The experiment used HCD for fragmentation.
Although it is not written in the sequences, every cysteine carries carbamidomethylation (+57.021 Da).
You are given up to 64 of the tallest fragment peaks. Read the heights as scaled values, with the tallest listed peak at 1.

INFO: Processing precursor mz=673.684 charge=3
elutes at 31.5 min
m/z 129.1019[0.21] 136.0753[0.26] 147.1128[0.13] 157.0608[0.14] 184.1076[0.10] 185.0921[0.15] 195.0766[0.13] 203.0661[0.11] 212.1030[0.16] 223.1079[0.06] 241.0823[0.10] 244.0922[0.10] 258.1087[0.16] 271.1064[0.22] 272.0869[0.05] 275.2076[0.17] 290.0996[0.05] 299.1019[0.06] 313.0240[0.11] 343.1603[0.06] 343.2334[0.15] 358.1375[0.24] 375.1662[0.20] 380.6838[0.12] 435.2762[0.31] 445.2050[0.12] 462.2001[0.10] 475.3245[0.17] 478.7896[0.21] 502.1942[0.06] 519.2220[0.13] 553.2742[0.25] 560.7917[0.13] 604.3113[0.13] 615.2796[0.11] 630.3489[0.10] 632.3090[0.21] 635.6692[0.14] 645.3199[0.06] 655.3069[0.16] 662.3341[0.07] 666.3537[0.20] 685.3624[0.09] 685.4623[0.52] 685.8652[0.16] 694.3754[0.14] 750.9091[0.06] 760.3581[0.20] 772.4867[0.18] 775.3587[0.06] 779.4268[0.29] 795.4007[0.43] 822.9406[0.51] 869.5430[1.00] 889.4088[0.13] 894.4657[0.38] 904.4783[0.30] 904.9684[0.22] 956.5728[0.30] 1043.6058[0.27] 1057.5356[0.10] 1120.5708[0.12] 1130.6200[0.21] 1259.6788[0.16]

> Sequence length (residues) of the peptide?
Its length is 19 residues.

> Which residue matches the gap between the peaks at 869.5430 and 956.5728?
Observed 87.0298, residue mass 87.0320, matched to serine (S).

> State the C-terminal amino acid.
That is lysine (K).

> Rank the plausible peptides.
NPYSGIQESSSPSPLSIKK
Match confidence: probable, 95%

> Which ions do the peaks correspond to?
y1-H2O = 129.1019; immonium Y = 136.0753; y1 = 147.1128; a2 = 184.1076; SP internal = 185.0921; b2-NH3 = 195.0766; b2 = 212.1030; QE internal = 258.1087; y2 = 275.2076; y6^2 = 343.2334; b3-NH3 = 358.1375; b3 = 375.1662; y8^2 = 435.2762; b4 = 462.2001; y4 = 475.3245; y9^2 = 478.7896; b5-NH3 = 502.1942; b5 = 519.2220; a6 = 604.3113; b6-NH3 = 615.2796; y12^2 = 630.3489; b6 = 632.3090; y18^3 = 635.6692; y13-H2O^2 = 685.3624; y6 = 685.4623; y13-NH3^2 = 685.8652; y13^2 = 694.3754; y14^2 = 750.9091; b7 = 760.3581; y7 = 772.4867; y15^2 = 779.4268; y16^2 = 822.9406; y8 = 869.5430; b8 = 889.4088; y17^2 = 904.4783; y9 = 956.5728; y10 = 1043.6058; y11 = 1130.6200; y12 = 1259.6788